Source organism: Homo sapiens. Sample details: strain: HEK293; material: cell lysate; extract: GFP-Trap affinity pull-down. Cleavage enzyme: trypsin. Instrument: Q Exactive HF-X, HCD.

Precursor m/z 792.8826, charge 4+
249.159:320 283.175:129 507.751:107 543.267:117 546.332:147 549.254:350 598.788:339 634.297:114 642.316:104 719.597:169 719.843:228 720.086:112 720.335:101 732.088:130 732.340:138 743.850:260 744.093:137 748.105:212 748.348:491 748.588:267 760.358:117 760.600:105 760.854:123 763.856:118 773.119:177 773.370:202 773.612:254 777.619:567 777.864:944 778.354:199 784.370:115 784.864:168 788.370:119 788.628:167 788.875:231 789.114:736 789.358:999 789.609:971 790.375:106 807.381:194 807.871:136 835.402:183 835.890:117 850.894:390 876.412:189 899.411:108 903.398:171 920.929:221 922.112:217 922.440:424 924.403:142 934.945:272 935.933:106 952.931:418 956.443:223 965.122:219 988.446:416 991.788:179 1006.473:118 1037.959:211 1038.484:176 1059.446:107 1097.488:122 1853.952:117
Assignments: [(835.40, "y14++"), (899.41, "y15++"), (934.95, "y16++"), (876.41, "y22+++"), (922.11, "y23+++"), (1059.45, "b8"), (642.32, "b10-NH3++"), (249.16, "a2"), (788.37, "parent-H2O++++"), (788.63, "parent-NH3++++"), (788.88, "parent-NH3++++ M+1"), (922.44, "y23+++ M+1")]
Possible sequences:
* YIQHMEQELKAQGQEQEQERQHATTK: 0.60
* another sequence or form: 0.40
Neutral mass: 3167.501 Da